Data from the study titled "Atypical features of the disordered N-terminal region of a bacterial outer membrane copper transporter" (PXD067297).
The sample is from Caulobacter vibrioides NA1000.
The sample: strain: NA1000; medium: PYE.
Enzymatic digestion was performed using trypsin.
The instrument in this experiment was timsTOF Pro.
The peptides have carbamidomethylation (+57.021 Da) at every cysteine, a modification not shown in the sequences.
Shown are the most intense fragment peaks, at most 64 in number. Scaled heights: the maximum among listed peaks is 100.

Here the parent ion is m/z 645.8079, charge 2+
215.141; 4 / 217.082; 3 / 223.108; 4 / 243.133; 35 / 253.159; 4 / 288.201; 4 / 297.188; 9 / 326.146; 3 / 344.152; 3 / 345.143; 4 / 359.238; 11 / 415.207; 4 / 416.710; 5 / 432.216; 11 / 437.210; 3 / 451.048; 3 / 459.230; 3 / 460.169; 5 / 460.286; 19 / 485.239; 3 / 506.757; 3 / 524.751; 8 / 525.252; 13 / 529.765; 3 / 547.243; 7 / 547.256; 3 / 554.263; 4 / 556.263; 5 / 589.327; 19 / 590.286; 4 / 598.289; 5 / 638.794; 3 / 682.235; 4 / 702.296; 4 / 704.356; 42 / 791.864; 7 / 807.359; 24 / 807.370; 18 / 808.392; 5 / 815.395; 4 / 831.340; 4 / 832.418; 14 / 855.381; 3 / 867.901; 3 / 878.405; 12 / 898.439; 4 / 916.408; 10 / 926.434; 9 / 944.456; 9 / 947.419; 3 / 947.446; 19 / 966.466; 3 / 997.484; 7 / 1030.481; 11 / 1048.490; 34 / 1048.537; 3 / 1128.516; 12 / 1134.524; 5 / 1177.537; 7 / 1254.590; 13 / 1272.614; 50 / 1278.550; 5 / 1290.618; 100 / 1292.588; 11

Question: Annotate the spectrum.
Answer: 288.20 [y2 +IR] | 359.24 [y3 +A] | 460.29 [y4 +T] | 589.33 [y5 +E] | 704.36 [y6 +D] | 832.42 [y7 +Q] | 416.71 [y7²⁺] | 947.45 [y8 +D] | 1048.49 [y9 +T] | 524.75 [y9²⁺] | 1177.54 [y10 +E] | 243.13 [b2 +LE] | 702.30 [b6] | 831.34 [b7 +E] | 815.40 [y7-NH3] | 1030.48 [y9-H2O] | 215.14 [a2] | 1290.62 [p] | 345.14 [TDQ internal] | 460.17 [TDQD internal]

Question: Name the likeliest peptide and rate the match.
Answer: LETDQDETAIR, 90%
Likely also present: NAPAKPNDYSAYPDAEGR (3+), giving 547.24 [y5] | 807.36 [y7] | 808.39 [b8] | 878.41 [y8] | 1292.59 [b12]